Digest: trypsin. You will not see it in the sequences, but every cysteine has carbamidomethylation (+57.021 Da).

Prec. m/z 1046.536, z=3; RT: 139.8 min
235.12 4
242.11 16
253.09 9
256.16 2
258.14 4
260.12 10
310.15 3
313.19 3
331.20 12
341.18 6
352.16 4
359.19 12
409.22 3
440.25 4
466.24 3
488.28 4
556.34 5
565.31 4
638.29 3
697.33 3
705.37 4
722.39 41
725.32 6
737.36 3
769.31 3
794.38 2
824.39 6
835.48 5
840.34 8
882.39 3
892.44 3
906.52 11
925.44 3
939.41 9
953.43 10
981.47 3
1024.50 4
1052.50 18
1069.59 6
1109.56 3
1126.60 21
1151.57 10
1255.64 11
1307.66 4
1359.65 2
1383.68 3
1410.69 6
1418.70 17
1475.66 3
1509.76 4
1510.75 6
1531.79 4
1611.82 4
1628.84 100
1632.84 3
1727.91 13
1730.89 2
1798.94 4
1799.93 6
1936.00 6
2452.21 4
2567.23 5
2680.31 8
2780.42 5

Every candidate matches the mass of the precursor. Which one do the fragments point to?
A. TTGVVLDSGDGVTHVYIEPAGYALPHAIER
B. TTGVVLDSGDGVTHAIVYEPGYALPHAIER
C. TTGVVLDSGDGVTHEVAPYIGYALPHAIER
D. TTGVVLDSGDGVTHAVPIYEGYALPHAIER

Result: D, TTGVVLDSGDGVTHAVPIYEGYALPHAIER.

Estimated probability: 99%
Fragment assignments:
- 1628.84: y14
- 722.39: y6
- 1126.60: y10
- 1418.70: y12
- 242.11: b3-H2O
- 1727.91: y15
- 359.19: b4
- 331.20: a4
- 906.52: y8
- 1255.64: y11
- 260.12: b3
- 2680.31: y25
- 1799.93: y16 iso1
- 1410.69: b15
- 1936.00: y17
- 341.18: b4-H2O
- 1069.59: y9
- 835.48: y7
- 2567.23: y24
- 1531.79: y13
- 1798.94: y16
- 440.25: b5-H2O
- 258.14: internal TGV
- 705.37: y6-NH3
- 2452.21: y23
- 488.28: y4
- 235.12: internal PH
- 1611.82: y14-NH3
- 1509.76: b16
- 310.15: internal THA
- 409.22: internal VTHA
- 1109.56: y10-NH3
- 256.16: internal GVV